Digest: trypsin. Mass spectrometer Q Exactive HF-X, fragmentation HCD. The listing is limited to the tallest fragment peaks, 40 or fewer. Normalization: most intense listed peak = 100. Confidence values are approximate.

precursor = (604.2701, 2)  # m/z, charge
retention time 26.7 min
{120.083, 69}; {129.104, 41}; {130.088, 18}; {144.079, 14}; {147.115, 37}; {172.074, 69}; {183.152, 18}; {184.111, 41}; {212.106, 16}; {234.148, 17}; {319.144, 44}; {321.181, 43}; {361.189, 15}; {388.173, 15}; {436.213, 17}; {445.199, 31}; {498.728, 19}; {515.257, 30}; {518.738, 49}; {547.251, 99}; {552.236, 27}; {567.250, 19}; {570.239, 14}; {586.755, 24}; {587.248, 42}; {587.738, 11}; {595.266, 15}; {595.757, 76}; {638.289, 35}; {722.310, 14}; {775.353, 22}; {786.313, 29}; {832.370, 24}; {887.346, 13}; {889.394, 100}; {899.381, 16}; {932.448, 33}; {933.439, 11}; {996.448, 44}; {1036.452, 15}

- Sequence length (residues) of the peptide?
  Its length is 12 residues.

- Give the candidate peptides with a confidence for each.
  NGFGGHAMDSSK (99%)

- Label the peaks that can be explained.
  147.115: y1+, 234.148: y2+, 321.181: y3+, 436.213: y4+, 567.250: y5+, 638.289: y6+, 775.353: y7+, 388.173: y7++, 832.370: y8+, 889.394: y9+, 445.199: y9++, 1036.452: y10+, 518.738: y10++, 547.251: y11++, 172.074: b2+, 319.144: b3+, 570.239: b6+, 887.346: b9+, 129.104: y1-H2O+, 130.088: y1-NH3+, 552.236: b6-H2O+, 144.079: a2+, 595.266: parent-H2O++, 595.757: parent-NH3++, 120.083: Imm-F

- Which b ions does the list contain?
  b2, b3, b6 and b9.

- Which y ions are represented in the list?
  y1, y2, y3, y4, y5, y6, y7, y8, y9, y10 and y11.

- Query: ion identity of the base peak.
  The signal at m/z 889.394 is annotated y9+: the last 9 residues (GGHAMDSSK), charge 1+.

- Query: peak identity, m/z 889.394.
  The signal at m/z 889.394 is annotated y9+: the last 9 residues (GGHAMDSSK), charge 1+.